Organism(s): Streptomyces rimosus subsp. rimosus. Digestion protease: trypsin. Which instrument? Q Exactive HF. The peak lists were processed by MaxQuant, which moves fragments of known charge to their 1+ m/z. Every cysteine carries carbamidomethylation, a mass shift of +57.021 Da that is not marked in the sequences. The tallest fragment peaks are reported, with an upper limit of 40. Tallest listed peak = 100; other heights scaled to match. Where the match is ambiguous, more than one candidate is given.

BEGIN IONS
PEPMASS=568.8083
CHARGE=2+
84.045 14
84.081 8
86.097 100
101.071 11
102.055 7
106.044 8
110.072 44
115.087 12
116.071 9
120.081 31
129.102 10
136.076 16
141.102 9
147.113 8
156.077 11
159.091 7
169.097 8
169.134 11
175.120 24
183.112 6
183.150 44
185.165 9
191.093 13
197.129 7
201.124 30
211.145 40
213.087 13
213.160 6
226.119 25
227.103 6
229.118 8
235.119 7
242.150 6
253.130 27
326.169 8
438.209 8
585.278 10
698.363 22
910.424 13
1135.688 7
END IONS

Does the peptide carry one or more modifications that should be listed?
No reportable modification.

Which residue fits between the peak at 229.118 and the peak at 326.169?
Spacing 97.051 -> proline (P), residue mass 97.053.

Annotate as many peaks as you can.
mz,ion
86.097,Imm-L/I
110.072,Imm-H
183.150,internal IP-CO
211.145,internal IP
120.081,Imm-F
201.124,a2
253.130,y2
698.363,y6
156.077,y1
585.278,y5
326.169,b3
229.118,b2
438.209,y4
235.119,y2-H2O

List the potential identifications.
#1 DIPLLFANPH: 99%

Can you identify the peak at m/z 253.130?
The ion observed at m/z 253.130 is y2. It represents the last 2 residues (PH), charge 1+.